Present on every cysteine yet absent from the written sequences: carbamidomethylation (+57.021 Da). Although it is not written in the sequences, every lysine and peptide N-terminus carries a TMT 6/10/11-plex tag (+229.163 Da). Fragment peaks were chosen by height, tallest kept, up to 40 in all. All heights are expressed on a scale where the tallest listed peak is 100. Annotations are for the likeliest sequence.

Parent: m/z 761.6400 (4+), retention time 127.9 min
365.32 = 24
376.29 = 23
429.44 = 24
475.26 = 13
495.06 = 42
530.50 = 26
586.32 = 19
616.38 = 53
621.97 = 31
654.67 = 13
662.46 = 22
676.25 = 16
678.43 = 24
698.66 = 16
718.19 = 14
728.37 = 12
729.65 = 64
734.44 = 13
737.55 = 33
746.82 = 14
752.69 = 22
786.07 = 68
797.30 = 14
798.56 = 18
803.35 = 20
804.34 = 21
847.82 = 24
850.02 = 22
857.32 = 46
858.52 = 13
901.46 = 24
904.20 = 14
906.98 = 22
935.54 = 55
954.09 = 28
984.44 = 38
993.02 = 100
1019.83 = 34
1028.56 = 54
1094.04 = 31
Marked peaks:
376.29: y1 +K
676.25: y4 +N[Deamidated]GQ
586.32: y8^2+
621.97: y9^2+ +A
678.43: y10^2+ +L
786.07: y12^2+ +SQ
850.02: y13^2+ +Q
906.98: y14^2+ +N
935.54: y15^2+ +G
993.02: y16^2+ +D
662.46: y16^3+
1028.56: y17^2+ +A
1094.04: y18^2+ +M
616.38: b4
857.32: b6 +IQ
429.44: b6^2+
530.50: b8^2+ +MA
737.55: b12^2+
901.46: b15^2+ +SQL
728.37: b12-H2O^2+
475.26: a3
729.65: b5 or y18^3+
858.52: b6 13C
Top hit: DSALIQMADGNQSQLAMNHLN[Deamidated]GQK [0.85] / DSALIQMADGNQSQLAMNHLNGQ[Deamidated]K [0.05]
Localization is not certain.
Modified residues: deamidation on N21
Chemical formula: C121[13C]8H213N35[15N]2O43S2
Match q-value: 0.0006
Organism: Homo sapiens
Measured neutral mass: 3042.531 Da

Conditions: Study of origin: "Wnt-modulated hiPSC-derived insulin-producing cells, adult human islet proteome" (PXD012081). The origin of the sample is Homo sapiens. Conditions of this sample: run type: fraction series; material: hiPSC-derived pancreatic endocrine cells and adult pancreatic islets (mixed in TMT pool); extract: basic pH reversed-phase peptide fraction. Proteolytic enzyme: trypsin. The instrument in this experiment was Orbitrap Fusion; ions were fragmented by CID. Fragment tolerance: 0.5 m/z.